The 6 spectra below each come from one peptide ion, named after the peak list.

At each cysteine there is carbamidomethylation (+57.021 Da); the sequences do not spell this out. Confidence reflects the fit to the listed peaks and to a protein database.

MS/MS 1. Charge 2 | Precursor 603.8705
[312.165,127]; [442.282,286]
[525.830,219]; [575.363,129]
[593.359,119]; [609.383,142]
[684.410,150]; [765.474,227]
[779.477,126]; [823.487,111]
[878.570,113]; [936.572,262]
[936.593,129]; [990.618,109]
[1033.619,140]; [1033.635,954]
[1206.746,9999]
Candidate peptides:
* GVPLRIEIGPR	90%
Chemical formula: C54H95N17O14 | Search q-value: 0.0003
Peak labels: prec 1206.75, y4 442.28, y8-NH3 936.57, b7 765.47, y9 2+ 525.83, y6 684.41, y9-NH3 1033.62, y10 2+ 575.36, y3-NH3 312.17, y7-NH3 823.49

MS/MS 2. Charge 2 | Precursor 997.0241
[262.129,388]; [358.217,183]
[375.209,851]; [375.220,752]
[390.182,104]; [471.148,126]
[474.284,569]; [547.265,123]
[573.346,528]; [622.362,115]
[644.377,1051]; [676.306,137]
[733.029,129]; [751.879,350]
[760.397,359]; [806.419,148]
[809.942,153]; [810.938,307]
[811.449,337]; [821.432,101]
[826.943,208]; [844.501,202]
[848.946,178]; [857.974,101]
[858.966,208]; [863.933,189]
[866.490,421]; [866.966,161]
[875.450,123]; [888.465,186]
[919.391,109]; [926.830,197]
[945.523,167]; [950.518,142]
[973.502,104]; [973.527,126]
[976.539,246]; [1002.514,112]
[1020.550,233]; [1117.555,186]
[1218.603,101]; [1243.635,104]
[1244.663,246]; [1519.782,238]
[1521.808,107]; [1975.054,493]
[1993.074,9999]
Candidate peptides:
* NFLVFQGDVESIASKNPK	99%
Chemical formula: C90H141N23O28 | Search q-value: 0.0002
Peak labels: y6 644.38, b3 375.21, y5 573.35, y16 2+ 866.49, y14 2+ 760.40, y14-NH3 2+ 751.88, y12 1244.66, y14 1519.78, y8 844.50, y3 358.22, y15 2+ 809.94, b7 806.42, y9 973.53, b16 2+ 875.45, b9-H2O 1002.51, y16-NH3 2+ 857.97, b11-H2O 1218.60

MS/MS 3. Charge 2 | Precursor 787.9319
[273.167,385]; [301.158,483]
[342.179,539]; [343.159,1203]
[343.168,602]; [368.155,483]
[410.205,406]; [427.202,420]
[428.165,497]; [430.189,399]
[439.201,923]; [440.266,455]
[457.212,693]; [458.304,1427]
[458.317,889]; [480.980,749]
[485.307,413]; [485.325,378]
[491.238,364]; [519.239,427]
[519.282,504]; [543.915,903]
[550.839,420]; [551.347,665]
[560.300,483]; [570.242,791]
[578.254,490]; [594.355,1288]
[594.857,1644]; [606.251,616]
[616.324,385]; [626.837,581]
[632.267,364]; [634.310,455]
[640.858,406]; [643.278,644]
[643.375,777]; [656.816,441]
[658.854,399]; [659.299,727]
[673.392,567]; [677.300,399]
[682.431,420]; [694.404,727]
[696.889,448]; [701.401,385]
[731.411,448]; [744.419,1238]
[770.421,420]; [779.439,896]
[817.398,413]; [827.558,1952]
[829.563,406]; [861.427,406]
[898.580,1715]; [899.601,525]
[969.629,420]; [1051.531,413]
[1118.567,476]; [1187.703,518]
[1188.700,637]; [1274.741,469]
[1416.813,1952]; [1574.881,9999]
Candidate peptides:
* SAAASSMAALKQPTIK	99%
Chemical formula: C67H119N19O22S | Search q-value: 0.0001
Peak labels: prec 1574.88, y7 827.56, y14 1416.81, y8 898.58, y11 2+ iso1 594.86, y4 458.30, y11 2+ 594.36, y15 2+ 744.42, prec-NH3 2+ 779.44, b8-H2O 659.30, b6-H2O 457.21, y11 iso1 1188.70, b7 606.25, y13 2+ 673.39, y11 1187.70, b4 301.16, y12 1274.74, y10 2+ 550.84, y9 969.63, y9 2+ 485.31, b10 861.43, b8 677.30

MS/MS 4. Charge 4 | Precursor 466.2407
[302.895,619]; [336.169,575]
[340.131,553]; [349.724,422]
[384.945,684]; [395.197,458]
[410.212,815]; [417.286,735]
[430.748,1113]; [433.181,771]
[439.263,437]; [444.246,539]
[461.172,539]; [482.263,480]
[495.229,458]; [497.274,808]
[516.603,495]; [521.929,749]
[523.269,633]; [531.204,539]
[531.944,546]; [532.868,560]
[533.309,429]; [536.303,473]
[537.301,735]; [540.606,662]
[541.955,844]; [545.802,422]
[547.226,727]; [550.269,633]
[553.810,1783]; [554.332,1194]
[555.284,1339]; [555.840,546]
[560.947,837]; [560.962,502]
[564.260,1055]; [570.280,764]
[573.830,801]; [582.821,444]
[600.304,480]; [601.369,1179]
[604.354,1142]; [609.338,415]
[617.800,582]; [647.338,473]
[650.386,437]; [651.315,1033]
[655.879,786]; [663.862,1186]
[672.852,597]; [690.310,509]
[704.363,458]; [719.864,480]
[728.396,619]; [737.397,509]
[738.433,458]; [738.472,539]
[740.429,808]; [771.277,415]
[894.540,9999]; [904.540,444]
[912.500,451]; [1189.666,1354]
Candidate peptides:
* FNQQHTPDHRLELAR	85%
Chemical formula: C80H124N28O24 | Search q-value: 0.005
Peak labels: y7 894.54, y9 2+ 553.81, y10-H2O 1189.67, y11-H2O 2+ 663.86, y5 601.37, y6-NH3 740.43, y11 2+ 672.85, int HTP 336.17, int QQHT 495.23

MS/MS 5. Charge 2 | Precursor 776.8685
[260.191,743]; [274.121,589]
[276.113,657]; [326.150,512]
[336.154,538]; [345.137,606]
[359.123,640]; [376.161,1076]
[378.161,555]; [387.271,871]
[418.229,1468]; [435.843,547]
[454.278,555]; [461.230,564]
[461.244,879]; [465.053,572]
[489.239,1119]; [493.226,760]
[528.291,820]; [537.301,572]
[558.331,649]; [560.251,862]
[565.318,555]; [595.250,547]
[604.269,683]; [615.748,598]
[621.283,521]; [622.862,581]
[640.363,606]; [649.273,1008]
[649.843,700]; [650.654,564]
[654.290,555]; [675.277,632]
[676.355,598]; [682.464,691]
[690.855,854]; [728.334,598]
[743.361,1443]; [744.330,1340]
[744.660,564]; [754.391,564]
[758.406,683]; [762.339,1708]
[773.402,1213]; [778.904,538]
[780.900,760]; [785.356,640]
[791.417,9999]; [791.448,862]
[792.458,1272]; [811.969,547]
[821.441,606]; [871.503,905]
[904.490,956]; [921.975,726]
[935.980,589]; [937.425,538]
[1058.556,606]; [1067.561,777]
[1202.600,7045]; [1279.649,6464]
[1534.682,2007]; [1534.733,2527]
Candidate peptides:
* DGTPDYLPEGFVSR	90%
Chemical formula: C69H101N17O24 | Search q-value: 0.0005
Peak labels: y7 791.42, y11 1279.65, b7 762.34, b7-H2O 744.33, y7-H2O 773.40, int PDYL 489.24, y8 904.49, y12 2+ 690.86, y9 1067.56, y6-H2O 676.36, y5 565.32

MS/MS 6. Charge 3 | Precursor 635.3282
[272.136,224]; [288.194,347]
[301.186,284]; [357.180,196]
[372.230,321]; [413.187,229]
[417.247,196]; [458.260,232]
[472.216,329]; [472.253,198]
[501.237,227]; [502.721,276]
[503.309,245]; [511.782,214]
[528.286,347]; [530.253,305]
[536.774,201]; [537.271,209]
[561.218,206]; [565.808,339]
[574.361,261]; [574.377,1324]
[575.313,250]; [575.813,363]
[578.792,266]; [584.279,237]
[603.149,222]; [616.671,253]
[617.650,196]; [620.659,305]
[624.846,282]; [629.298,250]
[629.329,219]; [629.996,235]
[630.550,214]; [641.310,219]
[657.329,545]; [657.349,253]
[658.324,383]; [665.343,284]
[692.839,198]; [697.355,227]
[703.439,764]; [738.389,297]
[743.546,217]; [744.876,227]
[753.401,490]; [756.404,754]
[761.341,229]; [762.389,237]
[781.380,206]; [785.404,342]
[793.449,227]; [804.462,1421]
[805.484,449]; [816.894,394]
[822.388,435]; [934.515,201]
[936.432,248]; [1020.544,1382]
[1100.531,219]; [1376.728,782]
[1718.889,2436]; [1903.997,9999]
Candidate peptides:
* GKDVQEVQSETEATVKR	90%
Chemical formula: C78H134N24O31 | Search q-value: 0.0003
Peak labels: prec 1904.00, y15 1718.89, y7 804.46, y9 1020.54, y12 1376.73, b7 756.40, b6 657.33, b5 528.29, y10-H2O 2+ 565.81, b7-H2O 738.39, y5 574.36, y8-H2O 2+ 458.26, prec-H2O 3+ 629.33, b10 1100.53, int VQE 357.18

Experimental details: The sample analysed here came from Arabidopsis thaliana. Conditions of this sample: material: seedlings; time: 10 days; extract: anti-GFP immunoprecipitation. Proteins were proteolysed with trypsin. Recorded with CID fragmentation (instrument: timsTOF Pro).